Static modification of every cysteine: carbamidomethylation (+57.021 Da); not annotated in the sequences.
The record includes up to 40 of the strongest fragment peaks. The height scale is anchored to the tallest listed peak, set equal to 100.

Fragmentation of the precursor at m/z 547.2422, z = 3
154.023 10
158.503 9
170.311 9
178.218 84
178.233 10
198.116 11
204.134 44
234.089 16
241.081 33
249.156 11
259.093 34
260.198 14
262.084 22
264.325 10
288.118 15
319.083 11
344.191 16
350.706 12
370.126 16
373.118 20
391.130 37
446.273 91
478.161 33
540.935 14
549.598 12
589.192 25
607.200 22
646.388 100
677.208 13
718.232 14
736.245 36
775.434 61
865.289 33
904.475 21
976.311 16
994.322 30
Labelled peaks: y2+ +GK = 204.134 | y3+ +K(gg) = 446.273 | y5+ +VT = 646.388 | y6+ +E = 775.434 | y7+ +E = 904.475 | b2+ +CT = 262.084 | b3+ +E = 391.130 | b4+ +S = 478.161 | b5+ +E = 607.200 | b6+ +E = 736.245 | b7+ +E = 865.289 | b8+ +E = 994.322 | b3-H2O+ = 373.118 | b5-H2O+ = 589.192 | b6-H2O+ = 718.232 | b8-H2O+ = 976.311 | a2+ = 234.089 | int EE-H2O = 241.081 | int EE = 259.093 | int TK(gg) = 344.191
Proposed peptides:
  CTESEEEEVTK(gg)GK 0.99
PTMs: a diglycine remnant of ubiquitin on K11
Formula: C64H106N18O30S
Theoretical neutral mass: 1638.7043 Da
Share of listed intensity explained: 73%
Bond coverage: 9 of 12
Order taken from the database: C1-T2, V9-T10, G12-K13

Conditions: This one is from Homo sapiens. Sample conditions: strain: HEK293T; material: cells; extract: K-ε-GG ubiquitin remnant peptide enrichment. The enzyme used for digestion was trypsin. Instrument = Orbitrap Fusion Lumos; fragmentation = HCD.